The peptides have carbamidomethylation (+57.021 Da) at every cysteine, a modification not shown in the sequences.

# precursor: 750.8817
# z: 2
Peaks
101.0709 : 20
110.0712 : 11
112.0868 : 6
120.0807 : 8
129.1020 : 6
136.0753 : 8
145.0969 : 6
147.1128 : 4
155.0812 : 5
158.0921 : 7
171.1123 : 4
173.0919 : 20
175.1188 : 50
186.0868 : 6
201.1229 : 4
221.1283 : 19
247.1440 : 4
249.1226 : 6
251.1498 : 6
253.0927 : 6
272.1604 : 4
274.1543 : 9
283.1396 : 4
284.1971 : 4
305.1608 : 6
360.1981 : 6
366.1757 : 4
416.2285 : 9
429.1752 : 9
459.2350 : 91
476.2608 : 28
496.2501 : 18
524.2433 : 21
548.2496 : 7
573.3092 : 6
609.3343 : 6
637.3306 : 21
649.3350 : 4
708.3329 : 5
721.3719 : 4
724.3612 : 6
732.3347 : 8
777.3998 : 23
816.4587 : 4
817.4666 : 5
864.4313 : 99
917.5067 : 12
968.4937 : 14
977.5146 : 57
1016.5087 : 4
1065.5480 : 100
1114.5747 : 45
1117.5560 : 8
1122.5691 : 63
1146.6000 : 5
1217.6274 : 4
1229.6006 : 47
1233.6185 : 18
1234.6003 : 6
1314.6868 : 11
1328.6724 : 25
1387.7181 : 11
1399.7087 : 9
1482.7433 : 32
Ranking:
* TAVDHLSGFNVANR - confident
Modifications: none
Formula: C64H101N21O21
Calculated monoisotopic mass: 1499.7481 Da
Precursor error: +0.5 ppm
Bonds covered: 10 of 13
Source protein: Splicing factor 3B subunit 6-like protein (LOC104217821, A0A1U7VNC5)
Location: 72-85
Observed mass: 1499.749 Da
Peaks accounted for: y8 = 864.4313, y9 = 977.5146, y1 = 175.1188, y11 = 1229.6006, y10 = 1114.5747, y12 = 1328.6724, y7 = 777.3998, b5 = 524.2433, b6 = 637.3306, b2 = 173.0919, a5 = 496.2501, H immonium = 110.0712, y13 = 1399.7087, F immonium = 120.0807, y1-NH3 = 158.0921, b7 = 724.3612, y5 = 573.3092, internal DH = 253.0927, y3 = 360.1981, a6 = 609.3343, internal AN = 186.0868, a2 = 145.0969, internal HL = 251.1498, R-NH3 immonium = 112.0868, b2-H2O = 155.0812, internal AV = 171.1123, internal LS = 201.1229, internal DHL = 366.1757, b3 = 272.1604

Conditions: This sample is of Nicotiana benthamiana origin. Sample details: material: leaf nuclear fractions and isolated Cajal bodies; extract: fluorescence-activated sorted nuclei and particles, crosslink reversed; method: label-free, Orbitrap Exploris 480, top20 HCD; pooled peak list. The digest was prepared with trypsin. Multiply charged fragments may be listed at their singly charged m/z, since the data were charge-deconvoluted.